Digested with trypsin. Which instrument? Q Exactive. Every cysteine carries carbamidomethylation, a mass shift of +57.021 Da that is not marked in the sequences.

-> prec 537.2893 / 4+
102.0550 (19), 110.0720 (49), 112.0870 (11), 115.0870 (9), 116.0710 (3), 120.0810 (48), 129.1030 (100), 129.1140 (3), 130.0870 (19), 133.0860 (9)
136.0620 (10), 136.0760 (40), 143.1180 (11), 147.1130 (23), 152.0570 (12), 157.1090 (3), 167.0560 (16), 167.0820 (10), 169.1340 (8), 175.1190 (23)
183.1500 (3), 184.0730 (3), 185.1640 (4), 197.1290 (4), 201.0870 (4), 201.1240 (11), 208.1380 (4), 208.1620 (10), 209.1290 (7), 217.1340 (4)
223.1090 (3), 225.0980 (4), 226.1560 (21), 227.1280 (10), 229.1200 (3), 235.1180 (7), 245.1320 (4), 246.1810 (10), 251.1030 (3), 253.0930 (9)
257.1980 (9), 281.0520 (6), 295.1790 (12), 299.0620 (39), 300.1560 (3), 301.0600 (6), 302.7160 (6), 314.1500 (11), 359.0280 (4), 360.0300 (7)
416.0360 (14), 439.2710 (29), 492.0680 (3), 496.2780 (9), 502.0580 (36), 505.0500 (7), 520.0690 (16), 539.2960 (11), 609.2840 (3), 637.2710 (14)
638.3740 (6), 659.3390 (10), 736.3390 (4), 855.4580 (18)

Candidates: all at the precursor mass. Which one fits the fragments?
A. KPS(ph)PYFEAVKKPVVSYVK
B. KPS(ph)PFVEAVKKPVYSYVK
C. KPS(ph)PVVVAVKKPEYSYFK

B, namely KPS(ph)PFVEAVKKPVYSYVK.

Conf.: very strong, 99%
Peak labels: [(147.1130, "y1"), (246.1810, "y2"), (496.2780, "y4"), (659.3390, "y5"), (855.4580, "y7"), (226.1560, "b2"), (637.2710, "b5"), (736.3390, "b6"), (129.1030, "y1-18"), (130.0870, "y1-17"), (209.1290, "b2-17"), (295.1790, "b3-98"), (539.2960, "b5-98"), (638.3740, "b6-98"), (300.1560, "internal-VEA"), (102.0550, "imm. E"), (120.0810, "imm. F"), (136.0760, "imm. Y")]